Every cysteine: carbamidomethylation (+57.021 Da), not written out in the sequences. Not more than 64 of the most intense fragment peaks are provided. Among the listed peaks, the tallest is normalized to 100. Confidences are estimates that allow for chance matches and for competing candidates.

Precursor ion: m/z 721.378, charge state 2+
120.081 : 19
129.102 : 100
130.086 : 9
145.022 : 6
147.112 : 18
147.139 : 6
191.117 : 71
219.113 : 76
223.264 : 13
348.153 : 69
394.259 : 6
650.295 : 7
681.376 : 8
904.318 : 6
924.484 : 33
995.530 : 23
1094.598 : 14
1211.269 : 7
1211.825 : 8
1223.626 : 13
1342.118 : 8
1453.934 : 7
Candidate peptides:
  AFEVAKDYGWKK: near certain
Calculated mass: 1440.7402 Da | Bond coverage: 6 of 11 | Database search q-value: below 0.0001 | Protein: Putative isocitrate/isopropylmalate dehydrogenase (icd, A0A060HKT0) | Residues: 156-167 | Taxon: Nitrososphaera viennensis | Neutral mass: 1440.741 Da | Order not fixed by the main ion series: A1-F2, K6-D7, Y8-K11
Explained peaks: 129.10 (y1-H2O) | 219.11 (b2) | 191.12 (a2) | 348.15 (b3) | 924.48 (y7) | 995.53 (y8) | 120.08 (imm. F) | 147.11 (y1) | 1094.60 (y9) | 1223.63 (y10) | 130.09 (y1-NH3) | 681.38 (y5)

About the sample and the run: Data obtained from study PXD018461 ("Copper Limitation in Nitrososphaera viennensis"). The sample was obtained from Nitrososphaera viennensis EN76. Experimental condition: strain: EN76; material: cells; treatment: copper limitation (TETA chelator); time: 13 days; extract: TRIzol protein extract. For digestion, trypsin was used. Instrument | Q Exactive Plus. Multiply charged fragments may be listed at their singly charged m/z, since the data were charge-deconvoluted.